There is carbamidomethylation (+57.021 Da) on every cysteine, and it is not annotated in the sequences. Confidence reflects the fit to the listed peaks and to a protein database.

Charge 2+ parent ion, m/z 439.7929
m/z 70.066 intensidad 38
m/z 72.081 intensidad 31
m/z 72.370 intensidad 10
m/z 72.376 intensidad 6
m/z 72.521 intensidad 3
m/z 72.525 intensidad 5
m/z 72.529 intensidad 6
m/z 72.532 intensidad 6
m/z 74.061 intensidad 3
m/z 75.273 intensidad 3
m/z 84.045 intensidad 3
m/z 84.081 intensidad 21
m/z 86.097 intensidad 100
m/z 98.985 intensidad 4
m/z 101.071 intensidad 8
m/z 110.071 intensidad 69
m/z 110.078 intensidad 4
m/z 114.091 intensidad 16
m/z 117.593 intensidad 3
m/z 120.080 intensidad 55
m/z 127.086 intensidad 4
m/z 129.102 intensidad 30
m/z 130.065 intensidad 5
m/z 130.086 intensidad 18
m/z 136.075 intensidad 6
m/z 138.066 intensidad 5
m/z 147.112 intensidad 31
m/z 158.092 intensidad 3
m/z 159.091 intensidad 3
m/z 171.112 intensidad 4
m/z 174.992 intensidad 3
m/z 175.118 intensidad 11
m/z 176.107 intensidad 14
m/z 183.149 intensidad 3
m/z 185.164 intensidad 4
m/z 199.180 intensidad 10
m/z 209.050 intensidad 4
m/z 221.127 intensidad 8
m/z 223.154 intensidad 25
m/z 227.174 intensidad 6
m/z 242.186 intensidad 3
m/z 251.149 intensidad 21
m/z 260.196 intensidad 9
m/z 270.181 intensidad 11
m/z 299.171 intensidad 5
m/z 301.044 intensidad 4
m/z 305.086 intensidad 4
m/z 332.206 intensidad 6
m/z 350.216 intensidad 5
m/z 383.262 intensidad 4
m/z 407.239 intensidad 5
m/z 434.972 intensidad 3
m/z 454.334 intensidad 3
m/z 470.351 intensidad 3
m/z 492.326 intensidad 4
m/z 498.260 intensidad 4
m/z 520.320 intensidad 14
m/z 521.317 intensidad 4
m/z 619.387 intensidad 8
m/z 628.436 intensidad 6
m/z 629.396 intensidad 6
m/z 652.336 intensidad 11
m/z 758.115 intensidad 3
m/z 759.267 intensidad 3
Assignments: 72.081: immonium V, 84.081: immonium K-NH3, 86.097: immonium L/I, 110.071: immonium H, 129.102: y1-H2O, 130.086: y1-NH3, 147.112: y1, 171.112: int GL, 223.154: a2, 242.186: y2-H2O, 251.149: b2, 260.196: y2, 270.181: int LVG, 332.206: b3-H2O, 350.216: b3, 383.262: int LVGL, 407.239: b4, 454.334: y4-H2O, 492.326: a5, 520.320: b5, 619.387: b6, 628.436: y6
Peptide matches:
1. HLVGLVLK (confidence 99%)
PTMs: none; Molecular formula: C42H75N11O9; Explained intensity: 58%; Bond coverage: 6 of 7; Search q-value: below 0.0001; From protein: Putative Aminomethyltransferase, glycine cleavage system T protein (NITMOv2_0944, A0A0K2G8U3); Protein's organism: Nitrospira moscoviensis; Neutral mass: 877.571 Da; Order not fixed by the main ion series: H1-L2

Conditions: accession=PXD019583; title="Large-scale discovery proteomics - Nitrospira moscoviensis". The sample was sourced from Nitrospira moscoviensis. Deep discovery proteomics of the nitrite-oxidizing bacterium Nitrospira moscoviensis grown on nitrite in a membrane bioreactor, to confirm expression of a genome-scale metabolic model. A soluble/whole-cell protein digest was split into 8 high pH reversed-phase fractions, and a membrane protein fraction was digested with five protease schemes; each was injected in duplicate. Conditions of this sample: run type: fraction series; strain: M-1; genome: NZ_CP011801.1; material: cells; medium: NOB mineral salts medium with nitrite; setting: membrane bioreactor, steady state; extract: soluble protein fraction, high pH reversed-phase fractionated; fraction: high pH fraction 6. Proteins were digested with trypsin. The measurements were made on Q Exactive.